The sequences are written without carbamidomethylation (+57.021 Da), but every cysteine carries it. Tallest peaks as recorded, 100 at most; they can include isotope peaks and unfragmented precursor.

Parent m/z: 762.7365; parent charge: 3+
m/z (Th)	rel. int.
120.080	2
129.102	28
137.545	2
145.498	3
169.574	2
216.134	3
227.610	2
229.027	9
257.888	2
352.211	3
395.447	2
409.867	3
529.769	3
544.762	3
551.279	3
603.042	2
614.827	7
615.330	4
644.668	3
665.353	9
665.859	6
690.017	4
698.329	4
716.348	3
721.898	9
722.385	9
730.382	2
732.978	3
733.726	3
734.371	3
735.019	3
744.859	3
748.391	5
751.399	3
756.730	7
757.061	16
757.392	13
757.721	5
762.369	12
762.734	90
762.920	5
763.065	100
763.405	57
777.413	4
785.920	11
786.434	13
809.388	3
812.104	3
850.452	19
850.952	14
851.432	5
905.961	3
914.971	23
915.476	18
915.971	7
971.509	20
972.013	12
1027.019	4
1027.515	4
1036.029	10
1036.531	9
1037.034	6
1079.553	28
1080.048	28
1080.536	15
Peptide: KSELEEQLTPVAEETRARLS [very strong]
PTMs: none | Error: +0.6 ppm | Backbone bonds with an ion: 10 of 19 | Protein match: Apolipoprotein E (APOE, P02649) | Protein positions: 93-112 | Protein's organism: Homo sapiens | Precursor neutral mass: 2285.188 Da | Residues whose order the peaks leave open: P10-E14, T15-S20
Labelled peaks:
y6++	352.21
y11++	614.83
y12++	665.35
y13++	721.90
y14++	785.92
y15++	850.45
y16++	914.97
y17++	971.51
y18++	1036.03
y19++	1079.55
b2+	216.13
b6+	716.35
b9++	529.77
y14-NH3++	777.41
y16-H2O++	905.96
y18-H2O++	1027.02
b6-H2O+	698.33
precursor-H2O+++	756.73
precursor-NH3+++	757.06
precursor+++	762.73
y11++ iso1	615.33
y12++ iso1	665.86
precursor-NH3+++ iso1	757.39
precursor-NH3+++ iso2	757.72
precursor+++ iso1	763.07
precursor+++ iso2	763.41
y15++ iso1	850.95
y16++ iso1	915.48
y16++ iso2	915.97
y17++ iso1	972.01
y18-H2O++ iso1	1027.52
y18++ iso1	1036.53
y18++ iso2	1037.03
y19++ iso1	1080.05

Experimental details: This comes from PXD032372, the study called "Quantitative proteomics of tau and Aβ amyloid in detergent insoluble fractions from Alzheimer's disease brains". This sample is of Homo sapiens origin. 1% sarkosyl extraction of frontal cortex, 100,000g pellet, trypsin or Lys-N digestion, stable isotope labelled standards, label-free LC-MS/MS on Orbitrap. Sample details: material: frontal cortex; clinical group: Alzheimer's disease. Proteins were subjected to digestion with Lys-N. These are HCD spectra acquired on Orbitrap Eclipse.